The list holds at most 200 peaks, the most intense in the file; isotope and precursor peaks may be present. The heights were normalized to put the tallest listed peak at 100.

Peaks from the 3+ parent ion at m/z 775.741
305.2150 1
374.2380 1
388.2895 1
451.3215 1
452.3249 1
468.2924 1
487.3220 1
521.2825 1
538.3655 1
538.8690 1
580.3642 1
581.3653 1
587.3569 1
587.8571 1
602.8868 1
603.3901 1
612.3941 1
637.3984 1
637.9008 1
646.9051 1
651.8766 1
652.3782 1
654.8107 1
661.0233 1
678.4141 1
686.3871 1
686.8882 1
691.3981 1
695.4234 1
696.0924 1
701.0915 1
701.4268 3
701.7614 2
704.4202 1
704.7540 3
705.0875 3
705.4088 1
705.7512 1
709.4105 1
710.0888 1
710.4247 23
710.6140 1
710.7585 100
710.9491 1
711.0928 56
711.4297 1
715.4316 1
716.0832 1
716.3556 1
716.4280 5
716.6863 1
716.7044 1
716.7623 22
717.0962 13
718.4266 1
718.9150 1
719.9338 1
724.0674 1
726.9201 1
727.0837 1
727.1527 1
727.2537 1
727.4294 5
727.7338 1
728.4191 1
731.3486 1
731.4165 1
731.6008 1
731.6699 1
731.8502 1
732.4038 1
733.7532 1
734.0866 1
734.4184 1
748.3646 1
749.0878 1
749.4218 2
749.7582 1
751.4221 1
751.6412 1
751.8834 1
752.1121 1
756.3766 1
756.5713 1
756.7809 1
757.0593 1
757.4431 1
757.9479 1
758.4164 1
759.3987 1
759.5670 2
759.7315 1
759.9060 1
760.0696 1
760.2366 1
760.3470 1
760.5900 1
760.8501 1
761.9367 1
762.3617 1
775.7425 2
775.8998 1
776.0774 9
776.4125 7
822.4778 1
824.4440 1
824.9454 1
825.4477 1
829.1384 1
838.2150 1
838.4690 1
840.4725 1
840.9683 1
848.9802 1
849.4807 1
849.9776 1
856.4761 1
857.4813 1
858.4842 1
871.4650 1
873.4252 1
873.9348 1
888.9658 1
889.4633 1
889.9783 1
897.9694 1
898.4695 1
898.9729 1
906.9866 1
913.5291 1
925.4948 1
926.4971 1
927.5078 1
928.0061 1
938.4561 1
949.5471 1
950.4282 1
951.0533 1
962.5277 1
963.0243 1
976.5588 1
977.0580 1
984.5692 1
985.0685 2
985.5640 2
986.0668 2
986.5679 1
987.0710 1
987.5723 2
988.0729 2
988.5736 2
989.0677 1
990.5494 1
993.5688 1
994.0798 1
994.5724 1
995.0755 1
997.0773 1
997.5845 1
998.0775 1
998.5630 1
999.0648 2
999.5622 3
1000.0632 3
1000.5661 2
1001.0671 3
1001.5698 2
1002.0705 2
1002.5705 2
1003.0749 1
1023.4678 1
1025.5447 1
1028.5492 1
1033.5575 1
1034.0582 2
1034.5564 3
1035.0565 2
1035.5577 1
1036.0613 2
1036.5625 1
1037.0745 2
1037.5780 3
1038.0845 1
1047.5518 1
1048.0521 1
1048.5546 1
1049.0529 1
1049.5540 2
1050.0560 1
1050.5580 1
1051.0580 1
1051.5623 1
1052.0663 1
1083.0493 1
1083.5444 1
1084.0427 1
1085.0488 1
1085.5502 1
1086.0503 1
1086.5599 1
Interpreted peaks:
mz,ion
451.3215,y1 +K[+304.2071]
580.3642,y2 +E
709.4105,y3 +E
856.4761,y4 +F
1023.4678,y5 +S[+79.9663]
654.8107,y7²⁺ +RE
927.5078,y9²⁺ +IK[+304.2071]
587.3569,b4²⁺
651.8766,b5²⁺ +E
873.4252,b8²⁺ +S[+79.9663]FE
691.3981,y3-H2O
838.4690,y4-H2O
925.4948,y5-H3PO4
487.3220,b2-H3PO4
538.3655,b4-H3PO4²⁺
602.8868,b5-H3PO4²⁺
686.3871,b6-H3PO4²⁺
824.4440,b8-H3PO4²⁺
888.9658,b9-H3PO4²⁺
775.7425,p³⁺
305.2150,tag ion
452.3249,y1+i
538.8690,b4-H3PO4²⁺+i
581.3653,y2+i
587.8571,b4²⁺+i
603.3901,b5-H3PO4²⁺+i
652.3782,b5²⁺+i
686.8882,b6-H3PO4²⁺+i
824.9454,b8-H3PO4²⁺+i
825.4477,b8-H3PO4²⁺+2i
857.4813,y4+i
858.4842,y4+2i
889.4633,b9-H3PO4²⁺+i
926.4971,y5-H3PO4+i
928.0061,y9²⁺+i
Proposed peptide: [+304.2071]-S[+79.9663]IK[+304.2071]RES[+79.9663]FEEK[+304.2071] (0.60)
Neutral mass: 2324.201 Da

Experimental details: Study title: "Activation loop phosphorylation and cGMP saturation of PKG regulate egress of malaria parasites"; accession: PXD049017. Sample organism: Plasmodium falciparum 3D7. The sample: strain: 3D7; material: schizonts; treatment: compound 2 for 2 h then washout for 15 min; extract: phosphopeptides (SMOAC TiO2 and Fe-NTA), high pH reversed-phase fraction; tmt mix: PKG-GFP control, pkg T695A and pkg T695E lines (rapamycin treated), 3 biological x 2 technical replicates; fraction: 4. Proteins were proteolysed with trypsin. The mass spectrometer used was Orbitrap Eclipse, with CID as the fragmentation method.